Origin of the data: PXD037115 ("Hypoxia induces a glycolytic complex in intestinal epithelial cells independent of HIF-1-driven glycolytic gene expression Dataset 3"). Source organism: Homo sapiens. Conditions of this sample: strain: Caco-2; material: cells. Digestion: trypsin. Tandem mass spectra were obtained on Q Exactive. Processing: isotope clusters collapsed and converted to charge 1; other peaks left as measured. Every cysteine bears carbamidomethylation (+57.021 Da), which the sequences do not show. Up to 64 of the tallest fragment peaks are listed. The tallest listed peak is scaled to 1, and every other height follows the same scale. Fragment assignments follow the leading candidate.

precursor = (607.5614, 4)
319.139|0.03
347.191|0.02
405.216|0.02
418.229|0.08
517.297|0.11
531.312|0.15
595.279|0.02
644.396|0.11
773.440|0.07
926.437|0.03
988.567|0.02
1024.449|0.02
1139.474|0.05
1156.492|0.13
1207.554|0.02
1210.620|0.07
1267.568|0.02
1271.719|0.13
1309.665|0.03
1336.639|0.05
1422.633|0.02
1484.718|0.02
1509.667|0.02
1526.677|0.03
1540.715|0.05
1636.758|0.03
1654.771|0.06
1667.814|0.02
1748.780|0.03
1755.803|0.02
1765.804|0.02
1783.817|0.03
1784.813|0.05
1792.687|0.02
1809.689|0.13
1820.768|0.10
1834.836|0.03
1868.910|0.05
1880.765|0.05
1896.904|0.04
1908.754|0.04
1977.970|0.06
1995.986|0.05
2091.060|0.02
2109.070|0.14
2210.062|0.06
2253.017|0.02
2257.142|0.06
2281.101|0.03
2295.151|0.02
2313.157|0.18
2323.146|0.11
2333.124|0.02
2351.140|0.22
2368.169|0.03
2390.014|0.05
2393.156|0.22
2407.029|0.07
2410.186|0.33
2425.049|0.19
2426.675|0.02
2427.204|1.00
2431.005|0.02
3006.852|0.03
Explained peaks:
- y3 +EAK, 347.191
- y4 +A, 418.229
- y5 +L, 531.312
- y6 +I, 644.396
- y7 +E, 773.440
- y9 +SK, 988.567
- y12 +PSV, 1271.719
- y15 +KD(+37.96)D, 1667.814
- y18 +QSL, 1995.986
- y19 +I, 2109.070
- y21 +GF, 2313.157
- b3 +NGF, 319.139
- b10, 1156.492
- b14, 1526.677
- b15 +K, 1654.771
- b16 +E, 1783.817
- b16^3, 595.279
- b17 +I, 1896.904
- b20 +LAE, 2210.062
- b21 +A, 2281.101
- y18-H2O, 1977.970
- y19-H2O, 2091.060
- y21-H2O, 2295.151
- b9-NH3, 1024.449
- b10-NH3, 1139.474
- b13-NH3, 1422.633
- b14-NH3, 1509.667
- b15-H2O, 1636.758
- b16-H2O, 1765.804
- a17, 1868.910
- precursor, 2427.204
- b16 iso1, 1784.813
Candidate: NGFIQSLKDDPSVSKEILAEAK with a potassium ion in place of a proton (+37.956 Da) (unlocalised)
Probability correct: 0.90
Source protein: Immunoglobulin G-binding protein A (spa, P38507)
Species: Staphylococcus aureus
Observed mass: 2426.216 Da